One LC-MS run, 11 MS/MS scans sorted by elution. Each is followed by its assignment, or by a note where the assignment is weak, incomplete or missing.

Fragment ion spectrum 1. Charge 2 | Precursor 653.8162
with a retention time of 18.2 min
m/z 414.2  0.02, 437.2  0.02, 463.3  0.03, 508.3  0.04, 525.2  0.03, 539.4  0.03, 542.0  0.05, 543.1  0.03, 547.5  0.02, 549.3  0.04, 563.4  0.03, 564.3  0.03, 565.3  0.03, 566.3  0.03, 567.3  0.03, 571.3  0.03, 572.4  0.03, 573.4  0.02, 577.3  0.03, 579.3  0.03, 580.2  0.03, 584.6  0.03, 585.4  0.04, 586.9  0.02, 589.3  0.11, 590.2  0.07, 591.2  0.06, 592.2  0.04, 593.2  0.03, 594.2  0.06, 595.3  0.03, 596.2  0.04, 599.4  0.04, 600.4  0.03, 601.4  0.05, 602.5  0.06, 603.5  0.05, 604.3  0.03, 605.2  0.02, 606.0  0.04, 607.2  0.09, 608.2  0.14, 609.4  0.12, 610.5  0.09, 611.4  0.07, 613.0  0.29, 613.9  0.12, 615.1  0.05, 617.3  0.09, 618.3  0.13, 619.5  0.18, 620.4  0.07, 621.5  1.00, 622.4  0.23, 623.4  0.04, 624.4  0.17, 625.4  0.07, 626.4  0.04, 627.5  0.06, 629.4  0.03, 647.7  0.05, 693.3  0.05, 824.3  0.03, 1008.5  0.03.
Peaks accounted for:
m/z 542.0: b4
m/z 613.0: b5
m/z 824.3: b7
m/z 613.9: b5 M+1
Plausible peptides:
1) RQEQAPNTM(+15.99)SK isolated at M+1 - fairly confident
Intensity explained: 10% | Stretches of unproven order: R1-Q4, P6-N7, T8-K11

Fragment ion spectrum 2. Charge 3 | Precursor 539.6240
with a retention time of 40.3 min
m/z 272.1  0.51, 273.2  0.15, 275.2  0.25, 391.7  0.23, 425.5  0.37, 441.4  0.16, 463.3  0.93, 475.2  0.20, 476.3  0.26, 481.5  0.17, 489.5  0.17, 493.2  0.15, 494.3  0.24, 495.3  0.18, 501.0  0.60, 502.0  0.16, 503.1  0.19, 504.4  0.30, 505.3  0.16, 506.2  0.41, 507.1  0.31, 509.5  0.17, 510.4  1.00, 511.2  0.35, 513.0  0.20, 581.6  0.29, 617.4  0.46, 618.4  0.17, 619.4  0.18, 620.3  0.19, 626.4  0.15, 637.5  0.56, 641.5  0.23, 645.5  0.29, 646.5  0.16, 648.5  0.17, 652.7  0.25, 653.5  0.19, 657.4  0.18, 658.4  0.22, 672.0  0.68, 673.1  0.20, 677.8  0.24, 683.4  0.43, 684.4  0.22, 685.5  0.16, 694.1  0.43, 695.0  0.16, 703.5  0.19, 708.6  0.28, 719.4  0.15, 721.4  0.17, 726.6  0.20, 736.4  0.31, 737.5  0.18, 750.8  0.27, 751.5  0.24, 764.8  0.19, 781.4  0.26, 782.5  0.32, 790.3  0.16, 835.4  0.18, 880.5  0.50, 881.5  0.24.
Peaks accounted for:
m/z 275.2: y3
m/z 489.5: y5
m/z 626.4: y6
m/z 683.4: y7
m/z 782.5: y8
m/z 391.7: y8²⁺
m/z 441.4: y9²⁺
m/z 637.5: b5
m/z 835.4: b7
m/z 672.0: b12²⁺
m/z 619.4: b5-H2O
m/z 719.4: b6-NH3
m/z 684.4: y7 M+1
Plausible peptides:
1) (+26.02)-VHM(+15.99)NLVVVGHVDAGK - leaning

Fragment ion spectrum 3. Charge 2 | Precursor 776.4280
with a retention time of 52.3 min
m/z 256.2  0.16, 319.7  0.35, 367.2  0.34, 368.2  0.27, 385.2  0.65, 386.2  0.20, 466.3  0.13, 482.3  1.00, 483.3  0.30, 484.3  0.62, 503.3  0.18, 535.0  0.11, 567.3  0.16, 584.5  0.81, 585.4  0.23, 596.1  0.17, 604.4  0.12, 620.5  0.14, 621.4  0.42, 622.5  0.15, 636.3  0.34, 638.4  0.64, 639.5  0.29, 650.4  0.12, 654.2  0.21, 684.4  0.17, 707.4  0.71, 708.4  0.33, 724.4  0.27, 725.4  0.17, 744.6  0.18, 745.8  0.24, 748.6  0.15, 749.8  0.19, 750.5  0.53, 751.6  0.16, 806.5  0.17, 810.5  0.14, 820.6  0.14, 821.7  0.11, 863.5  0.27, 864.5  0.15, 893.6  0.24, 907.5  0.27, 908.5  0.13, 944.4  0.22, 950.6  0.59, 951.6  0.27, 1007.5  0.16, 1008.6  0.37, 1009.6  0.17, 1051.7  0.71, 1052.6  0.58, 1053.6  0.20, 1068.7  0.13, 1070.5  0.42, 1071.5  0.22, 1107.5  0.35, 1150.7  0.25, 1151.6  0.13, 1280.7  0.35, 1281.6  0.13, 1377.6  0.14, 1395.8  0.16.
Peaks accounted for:
m/z 482.3: y4
m/z 638.4: y5
m/z 1068.7: y9
m/z 535.0: y9²⁺
m/z 256.2: b2
m/z 484.3: b4
m/z 1070.5: b9
m/z 1280.7: b11
m/z 1377.6: b12
m/z 620.5: y5-H2O
m/z 621.4: y5-NH3
m/z 750.5: y6-NH3
m/z 863.5: y7-NH3
m/z 950.6: y8-NH3
m/z 1051.7: y9-NH3
m/z 1150.7: y10-NH3
m/z 466.3: b4-H2O
m/z 567.3: b5-H2O
m/z 367.2: b3-H2O or y3-H2O
m/z 385.2: b3 or y3
m/z 584.5: y10²⁺ or b10²⁺
m/z 483.3: y4 M+1
m/z 622.5: y5-NH3 M+1
m/z 639.5: y5 M+1
m/z 751.6: y6-NH3 M+1
m/z 864.5: y7-NH3 M+1
m/z 951.6: y8-NH3 M+1
m/z 1052.6: y9-NH3 M+1
m/z 1071.5: b9 M+1
m/z 1151.6: y10-NH3 M+1
m/z 1281.6: b11 M+1
Plausible peptides:
1) (+27.99)-NLEVTSIERPLPR - fairly confident
Error: -0.1 ppm | Intensity explained: 60% | Stretches of unproven order: N1-L2, E3-V4, T5-E8, P10-L11

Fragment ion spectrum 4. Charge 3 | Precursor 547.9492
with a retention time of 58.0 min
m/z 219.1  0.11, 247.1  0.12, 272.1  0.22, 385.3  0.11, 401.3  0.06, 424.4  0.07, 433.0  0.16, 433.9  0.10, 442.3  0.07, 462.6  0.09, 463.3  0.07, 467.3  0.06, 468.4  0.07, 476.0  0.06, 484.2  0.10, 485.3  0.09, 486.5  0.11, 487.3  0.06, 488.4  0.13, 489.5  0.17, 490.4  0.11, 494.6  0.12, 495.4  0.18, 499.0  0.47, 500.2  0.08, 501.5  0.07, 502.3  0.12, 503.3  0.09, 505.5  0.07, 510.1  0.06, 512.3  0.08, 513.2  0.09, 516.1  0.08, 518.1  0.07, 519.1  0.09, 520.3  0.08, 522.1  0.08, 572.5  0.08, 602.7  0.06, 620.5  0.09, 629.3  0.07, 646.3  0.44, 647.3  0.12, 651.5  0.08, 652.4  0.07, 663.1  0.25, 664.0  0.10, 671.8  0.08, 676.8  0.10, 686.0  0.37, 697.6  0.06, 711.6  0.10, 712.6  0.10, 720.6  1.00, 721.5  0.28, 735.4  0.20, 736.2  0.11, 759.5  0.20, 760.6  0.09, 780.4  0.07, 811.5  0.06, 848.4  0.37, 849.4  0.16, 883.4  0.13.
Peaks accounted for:
m/z 272.1: y2
m/z 385.3: y3
m/z 646.3: y5
m/z 759.5: y6
m/z 883.4: b10
m/z 442.3: b10²⁺
m/z 499.0: b11²⁺
m/z 572.5: b12²⁺
m/z 686.0: b14²⁺
m/z 620.5: b13-H2O²⁺
m/z 676.8: b14-H2O²⁺
m/z 647.3: y5 M+1
m/z 760.6: y6 M+1
Plausible peptides:
1) GNQN(+0.98)GPAATALFNIPR - leaning
2) GN(+0.98)QNGPAATALFNIPR - doubtful
These differ only in where the modification sits.

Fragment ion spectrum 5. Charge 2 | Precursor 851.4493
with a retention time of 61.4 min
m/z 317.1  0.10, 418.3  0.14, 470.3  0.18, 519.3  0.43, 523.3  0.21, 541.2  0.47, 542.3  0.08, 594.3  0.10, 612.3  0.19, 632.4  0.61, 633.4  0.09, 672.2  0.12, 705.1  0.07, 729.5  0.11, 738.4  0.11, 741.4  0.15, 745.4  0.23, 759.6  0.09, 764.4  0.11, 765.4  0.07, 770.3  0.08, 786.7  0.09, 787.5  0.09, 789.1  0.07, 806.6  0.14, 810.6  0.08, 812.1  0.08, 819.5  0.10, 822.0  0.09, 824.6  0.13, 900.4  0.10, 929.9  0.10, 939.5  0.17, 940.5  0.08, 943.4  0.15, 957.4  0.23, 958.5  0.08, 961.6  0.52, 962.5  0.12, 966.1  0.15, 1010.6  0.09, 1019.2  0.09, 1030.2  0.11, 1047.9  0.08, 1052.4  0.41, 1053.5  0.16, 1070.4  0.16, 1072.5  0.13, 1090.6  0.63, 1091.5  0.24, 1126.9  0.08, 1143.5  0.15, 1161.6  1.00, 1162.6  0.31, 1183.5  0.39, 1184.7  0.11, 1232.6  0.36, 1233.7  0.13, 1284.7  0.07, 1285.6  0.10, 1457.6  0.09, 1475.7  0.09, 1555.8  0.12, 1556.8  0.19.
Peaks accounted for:
m/z 317.1: y3
m/z 418.3: y4
m/z 519.3: y5
m/z 632.4: y6
m/z 745.4: y7
m/z 961.6: y9
m/z 1090.6: y10
m/z 1161.6: y11
m/z 1232.6: y12
m/z 1475.7: y14
m/z 738.4: y14²⁺
m/z 470.3: b4
m/z 541.2: b5
m/z 612.3: b6
m/z 741.4: b7
m/z 957.4: b9
m/z 1070.4: b10
m/z 1183.5: b11
m/z 1284.7: b12
m/z 1555.8: b15
m/z 1072.5: y10-H2O
m/z 729.5: y14-H2O²⁺
m/z 523.3: b5-H2O
m/z 594.3: b6-H2O
m/z 1052.4: b10-H2O
m/z 542.3: b5 M+1
m/z 633.4: y6 M+1
m/z 958.5: b9 M+1
m/z 962.5: y9 M+1
m/z 1091.5: y10 M+1
m/z 1162.6: y11 M+1
m/z 1184.7: b11 M+1
m/z 1233.7: y12 M+1
Plausible peptides:
1) (+42.01)-LADQAAEDTILTTGIK - fairly confident
Error: +0.5 ppm | Intensity explained: 72% | Stretches of unproven order: L1-A2, D3-Q4, D8-T9, G14-I15

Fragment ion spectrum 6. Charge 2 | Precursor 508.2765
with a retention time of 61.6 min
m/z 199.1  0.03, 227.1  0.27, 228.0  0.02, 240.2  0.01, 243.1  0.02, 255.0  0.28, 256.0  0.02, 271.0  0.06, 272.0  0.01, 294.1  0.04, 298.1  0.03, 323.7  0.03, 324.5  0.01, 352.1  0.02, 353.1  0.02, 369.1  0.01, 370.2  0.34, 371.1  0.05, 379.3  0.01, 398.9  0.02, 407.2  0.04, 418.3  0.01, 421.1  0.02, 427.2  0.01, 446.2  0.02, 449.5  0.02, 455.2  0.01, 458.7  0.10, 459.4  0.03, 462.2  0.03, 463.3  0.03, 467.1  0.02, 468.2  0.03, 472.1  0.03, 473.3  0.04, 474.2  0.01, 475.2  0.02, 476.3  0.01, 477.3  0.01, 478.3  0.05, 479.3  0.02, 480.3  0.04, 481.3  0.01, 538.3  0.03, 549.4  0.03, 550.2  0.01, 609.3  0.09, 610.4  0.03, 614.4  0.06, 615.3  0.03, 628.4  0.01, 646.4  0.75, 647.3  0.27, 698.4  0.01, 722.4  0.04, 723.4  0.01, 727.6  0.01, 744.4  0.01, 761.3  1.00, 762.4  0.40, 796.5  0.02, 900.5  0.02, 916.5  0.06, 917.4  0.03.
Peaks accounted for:
m/z 294.1: y2
m/z 407.2: y3
m/z 478.3: y4
m/z 549.4: y5
m/z 646.4: y6
m/z 323.7: y6²⁺
m/z 761.3: y7
m/z 255.0: b2
m/z 370.2: b3
m/z 467.1: b4
m/z 538.3: b5
m/z 609.3: b6
m/z 722.4: b7
m/z 227.1: a2
m/z 371.1: b3 M+1
m/z 479.3: y4 M+1
m/z 550.2: y5 M+1
m/z 610.4: b6 M+1
m/z 647.3: y6 M+1
m/z 723.4: b7 M+1
m/z 762.4: y7 M+1
Plausible peptides:
1) (+26.02)-VEDPAALFK - doubtful

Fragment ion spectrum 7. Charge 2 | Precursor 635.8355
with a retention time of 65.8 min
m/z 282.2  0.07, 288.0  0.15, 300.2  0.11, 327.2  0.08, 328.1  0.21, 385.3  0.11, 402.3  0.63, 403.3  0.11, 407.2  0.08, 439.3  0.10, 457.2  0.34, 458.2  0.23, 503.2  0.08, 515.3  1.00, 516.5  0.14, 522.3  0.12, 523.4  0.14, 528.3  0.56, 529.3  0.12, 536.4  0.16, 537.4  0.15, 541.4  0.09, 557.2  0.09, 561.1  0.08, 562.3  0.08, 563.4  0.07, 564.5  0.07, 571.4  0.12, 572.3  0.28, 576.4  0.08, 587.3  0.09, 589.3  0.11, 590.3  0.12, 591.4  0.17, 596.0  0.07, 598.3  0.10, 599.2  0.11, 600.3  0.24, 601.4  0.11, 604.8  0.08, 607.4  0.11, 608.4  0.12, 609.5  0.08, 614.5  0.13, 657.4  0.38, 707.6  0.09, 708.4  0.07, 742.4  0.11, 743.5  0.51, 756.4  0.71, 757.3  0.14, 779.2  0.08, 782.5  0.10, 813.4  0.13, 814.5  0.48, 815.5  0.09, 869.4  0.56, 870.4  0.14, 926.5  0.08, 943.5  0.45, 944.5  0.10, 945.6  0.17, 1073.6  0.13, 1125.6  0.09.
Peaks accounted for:
m/z 402.3: y3
m/z 515.3: y4
m/z 614.5: y5
m/z 743.5: y6
m/z 814.5: y7
m/z 943.5: y8
m/z 328.1: b3
m/z 457.2: b4
m/z 528.3: b5
m/z 657.4: b6
m/z 756.4: b7
m/z 869.4: b8
m/z 926.5: y8-NH3
m/z 439.3: b4-H2O
m/z 300.2: a3
m/z 403.3: y3 M+1
m/z 529.3: b5 M+1
m/z 757.3: b7 M+1
m/z 815.5: y7 M+1
m/z 870.4: b8 M+1
m/z 944.5: y8 M+1
Plausible peptides:
1) (+27.99)-EGIEAEVINLR - fairly confident
Error: -0.0 ppm | Intensity explained: 59% | Stretches of unproven order: E1-I3, N9-R11

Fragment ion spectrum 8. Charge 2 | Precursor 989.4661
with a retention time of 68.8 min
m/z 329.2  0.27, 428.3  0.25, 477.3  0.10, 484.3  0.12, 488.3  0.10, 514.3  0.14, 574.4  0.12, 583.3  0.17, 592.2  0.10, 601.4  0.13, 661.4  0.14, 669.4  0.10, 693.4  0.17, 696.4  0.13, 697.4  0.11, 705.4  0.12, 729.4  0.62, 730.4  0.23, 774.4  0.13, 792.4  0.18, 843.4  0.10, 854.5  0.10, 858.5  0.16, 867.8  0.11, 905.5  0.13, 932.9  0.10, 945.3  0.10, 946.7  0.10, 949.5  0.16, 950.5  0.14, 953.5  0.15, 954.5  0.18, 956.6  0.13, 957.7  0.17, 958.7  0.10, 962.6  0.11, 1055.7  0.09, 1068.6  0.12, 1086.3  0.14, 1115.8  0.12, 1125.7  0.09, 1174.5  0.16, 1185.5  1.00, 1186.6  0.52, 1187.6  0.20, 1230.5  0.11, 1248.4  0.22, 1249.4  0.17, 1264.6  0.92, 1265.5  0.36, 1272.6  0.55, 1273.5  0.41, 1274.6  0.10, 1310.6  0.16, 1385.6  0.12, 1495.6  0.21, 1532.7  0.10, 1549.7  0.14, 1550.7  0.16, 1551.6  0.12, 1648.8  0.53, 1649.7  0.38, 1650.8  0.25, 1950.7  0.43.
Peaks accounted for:
m/z 329.2: y3
m/z 428.3: y4
m/z 729.4: y7
m/z 858.5: y8
m/z 1185.5: y11
m/z 1272.6: y12
m/z 1385.6: y13
m/z 693.4: y13²⁺
m/z 1532.7: y14
m/z 592.2: b5
m/z 705.4: b6
m/z 792.4: b7
m/z 1248.4: b11
m/z 1549.7: b14
m/z 1648.8: b15
m/z 574.4: b5-H2O
m/z 774.4: b7-H2O
m/z 1230.5: b11-H2O
m/z 730.4: y7 M+1
m/z 1186.6: y11 M+1
m/z 1249.4: b11 M+1
m/z 1273.5: y12 M+1
m/z 1550.7: b14 M+1
m/z 1649.7: b15 M+1
Plausible peptides:
1) DLSEFLSPDDEPGFVPGR isolated at M+1 - fairly confident
Intensity explained: 51% | Stretches of unproven order: D1-E4, P8-D10, P12-F14, P16-R18

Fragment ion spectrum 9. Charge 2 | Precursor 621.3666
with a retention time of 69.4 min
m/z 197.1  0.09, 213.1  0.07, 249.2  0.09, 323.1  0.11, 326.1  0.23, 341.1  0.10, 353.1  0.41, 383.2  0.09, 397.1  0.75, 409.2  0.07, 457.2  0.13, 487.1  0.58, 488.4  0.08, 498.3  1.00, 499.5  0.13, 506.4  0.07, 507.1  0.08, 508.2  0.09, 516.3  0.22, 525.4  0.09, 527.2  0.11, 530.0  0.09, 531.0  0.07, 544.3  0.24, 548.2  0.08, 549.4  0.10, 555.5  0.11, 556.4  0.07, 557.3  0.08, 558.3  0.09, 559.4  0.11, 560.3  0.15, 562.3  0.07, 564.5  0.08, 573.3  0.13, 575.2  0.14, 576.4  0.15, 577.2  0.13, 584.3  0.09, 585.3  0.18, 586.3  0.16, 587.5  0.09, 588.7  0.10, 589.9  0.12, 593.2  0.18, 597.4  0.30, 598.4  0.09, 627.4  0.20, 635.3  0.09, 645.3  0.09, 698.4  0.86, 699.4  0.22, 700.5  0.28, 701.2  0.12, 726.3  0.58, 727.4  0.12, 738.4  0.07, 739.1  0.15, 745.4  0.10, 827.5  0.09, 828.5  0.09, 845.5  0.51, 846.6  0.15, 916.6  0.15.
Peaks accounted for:
m/z 498.3: y4
m/z 597.4: y5
m/z 698.4: y6
m/z 845.5: y7
m/z 916.6: y8
m/z 197.1: b2
m/z 326.1: b3
m/z 397.1: b4
m/z 544.3: b5
m/z 645.3: b6
m/z 827.5: y7-H2O
m/z 627.4: b6-H2O
m/z 726.3: b7-H2O
m/z 516.3: a5
m/z 499.5: y4 M+1
m/z 598.4: y5 M+1
m/z 699.4: y6 M+1
m/z 727.4: b7-H2O M+1
m/z 846.6: y7 M+1
Plausible peptides:
1) (+26.02)-LGEAFTVPILR - fairly confident
Error: +0.6 ppm | Intensity explained: 52% | Stretches of unproven order: L1-G2, P8-R11

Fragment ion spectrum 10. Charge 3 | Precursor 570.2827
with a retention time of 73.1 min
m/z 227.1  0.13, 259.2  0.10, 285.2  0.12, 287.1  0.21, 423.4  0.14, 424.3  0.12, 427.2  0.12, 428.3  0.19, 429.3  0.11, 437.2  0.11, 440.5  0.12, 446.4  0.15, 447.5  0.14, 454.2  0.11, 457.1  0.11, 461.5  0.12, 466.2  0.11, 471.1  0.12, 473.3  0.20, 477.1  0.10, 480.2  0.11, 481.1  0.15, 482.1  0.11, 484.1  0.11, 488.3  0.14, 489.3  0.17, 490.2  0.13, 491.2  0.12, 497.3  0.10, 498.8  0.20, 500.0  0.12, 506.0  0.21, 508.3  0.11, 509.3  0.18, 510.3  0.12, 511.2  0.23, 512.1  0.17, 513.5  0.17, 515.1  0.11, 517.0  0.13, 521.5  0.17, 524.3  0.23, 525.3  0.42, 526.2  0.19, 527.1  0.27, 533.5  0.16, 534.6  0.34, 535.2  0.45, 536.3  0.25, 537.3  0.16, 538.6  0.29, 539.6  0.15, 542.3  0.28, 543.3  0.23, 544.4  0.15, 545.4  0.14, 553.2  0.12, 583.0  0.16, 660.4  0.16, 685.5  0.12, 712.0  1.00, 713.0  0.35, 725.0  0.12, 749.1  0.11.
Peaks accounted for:
m/z 446.4: y4
m/z 660.4: y6
m/z 712.0: y12²⁺
m/z 287.1: b2
m/z 473.3: b4
m/z 525.3: b8²⁺
m/z 583.0: b9²⁺
m/z 259.2: a2
Plausible peptides:
1) (+26.02)-FLADKFDWDVAEAR - leaning

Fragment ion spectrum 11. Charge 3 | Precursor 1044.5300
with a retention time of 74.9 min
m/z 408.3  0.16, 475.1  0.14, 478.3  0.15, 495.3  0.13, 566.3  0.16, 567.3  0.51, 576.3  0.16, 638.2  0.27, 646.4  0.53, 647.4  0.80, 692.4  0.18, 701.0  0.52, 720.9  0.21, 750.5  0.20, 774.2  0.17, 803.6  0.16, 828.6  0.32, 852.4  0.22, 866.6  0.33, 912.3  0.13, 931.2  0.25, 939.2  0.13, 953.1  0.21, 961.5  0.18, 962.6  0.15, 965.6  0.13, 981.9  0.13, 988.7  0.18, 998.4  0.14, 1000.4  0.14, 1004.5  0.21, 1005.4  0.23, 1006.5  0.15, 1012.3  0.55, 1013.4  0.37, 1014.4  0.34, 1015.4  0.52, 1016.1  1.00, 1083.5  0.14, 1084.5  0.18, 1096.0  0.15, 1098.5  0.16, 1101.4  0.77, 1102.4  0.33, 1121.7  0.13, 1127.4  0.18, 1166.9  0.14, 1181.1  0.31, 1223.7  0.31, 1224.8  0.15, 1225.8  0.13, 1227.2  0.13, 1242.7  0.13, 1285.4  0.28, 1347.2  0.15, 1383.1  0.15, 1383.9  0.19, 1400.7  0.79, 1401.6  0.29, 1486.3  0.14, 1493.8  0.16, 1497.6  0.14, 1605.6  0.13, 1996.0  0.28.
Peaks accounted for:
m/z 475.1: y5
m/z 576.3: y6
m/z 647.4: y7
m/z 1101.4: y11
m/z 1400.7: y14
m/z 701.0: y14²⁺
m/z 774.2: y15²⁺
m/z 1015.4: y20²⁺
m/z 720.9: b13²⁺
m/z 866.6: b16²⁺
m/z 965.6: b18²⁺
m/z 1016.1: b19²⁺
m/z 912.3: y9-H2O
m/z 1083.5: y11-H2O
m/z 495.3: b5-H2O
m/z 1084.5: b10-H2O or y11-NH3
m/z 1102.4: y11 M+1
m/z 1401.6: y14 M+1
Plausible peptides:
1) TPNSLLQ(+0.98)EFAPQLSGFPTTNGPWATGDGVK - doubtful
2) TPN(+0.98)SLLQEFAPQLSGFPTTNGPWATGDGVK - doubtful
3) TPNSLLQEFAPQLSGFPTTNGPWATGDGVK isolated at M+1 - doubtful
4) TPNSLLQEFAPQLSGFPTTN(+0.98)GPWATGDGVK - doubtful
A deamidated peptide is hard to tell from a heavier isotope of the unmodified one.

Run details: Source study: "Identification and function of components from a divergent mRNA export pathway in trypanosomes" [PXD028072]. Origin (species): Trypanosoma cruzi Dm28c. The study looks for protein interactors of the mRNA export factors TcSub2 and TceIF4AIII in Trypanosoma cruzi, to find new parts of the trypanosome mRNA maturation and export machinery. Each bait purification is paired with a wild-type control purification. Sample conditions: strain: Dm28c; genotype: wild type. Digestion enzyme: trypsin. Instrument | LTQ Orbitrap XL ETD. Fragments were measured at unit resolution, so match them within 0.5 m/z.